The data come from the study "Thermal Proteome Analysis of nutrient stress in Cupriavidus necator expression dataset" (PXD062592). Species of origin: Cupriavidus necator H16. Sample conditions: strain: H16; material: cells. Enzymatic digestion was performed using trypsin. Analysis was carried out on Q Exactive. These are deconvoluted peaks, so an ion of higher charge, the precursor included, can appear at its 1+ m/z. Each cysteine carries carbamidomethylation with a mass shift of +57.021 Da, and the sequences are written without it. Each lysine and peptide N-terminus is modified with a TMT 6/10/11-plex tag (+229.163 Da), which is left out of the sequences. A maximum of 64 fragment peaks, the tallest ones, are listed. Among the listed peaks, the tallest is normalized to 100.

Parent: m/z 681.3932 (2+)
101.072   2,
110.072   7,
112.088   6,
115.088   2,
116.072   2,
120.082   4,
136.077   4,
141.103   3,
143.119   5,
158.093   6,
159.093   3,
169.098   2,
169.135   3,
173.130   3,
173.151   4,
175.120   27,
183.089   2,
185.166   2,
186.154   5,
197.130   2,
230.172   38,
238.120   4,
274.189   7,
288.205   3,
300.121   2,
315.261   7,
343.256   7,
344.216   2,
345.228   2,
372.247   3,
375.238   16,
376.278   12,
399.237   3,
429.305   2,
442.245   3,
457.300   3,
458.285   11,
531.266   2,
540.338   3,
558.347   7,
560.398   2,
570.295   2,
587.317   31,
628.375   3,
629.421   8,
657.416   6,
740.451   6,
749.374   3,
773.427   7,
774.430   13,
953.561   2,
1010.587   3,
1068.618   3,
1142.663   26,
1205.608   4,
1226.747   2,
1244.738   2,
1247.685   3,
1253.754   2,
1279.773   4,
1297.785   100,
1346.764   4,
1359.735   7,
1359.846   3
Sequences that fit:
1. GGLTVM[Oxidation]VNGIR [fairly confident, 90%]
PTMs: oxidation on M6 | Elemental formula: C55[13C]4H105N16[15N]O17S | Calculated monoisotopic mass: 1360.7700 Da | Precursor mass error: +1.4 ppm | Backbone bonds with an ion: 7 of 10 | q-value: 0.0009
Fragment matches: [(230.172, "whole tag"), (175.120, "y1+"), (629.421, "a5+"), (558.347, "b4+"), (657.416, "b5+"), (158.093, "y1-NH3+"), (740.451, "y7-CH4SO+"), (112.088, "Imm-R-NH3"), (1010.587, "b9-CH4SO+"), (442.245, "y4-NH3+"), (540.338, "b4-H2O+"), (288.205, "y2+"), (457.300, "b3+"), (345.228, "y3+"), (344.216, "b2+"), (429.305, "a3+")]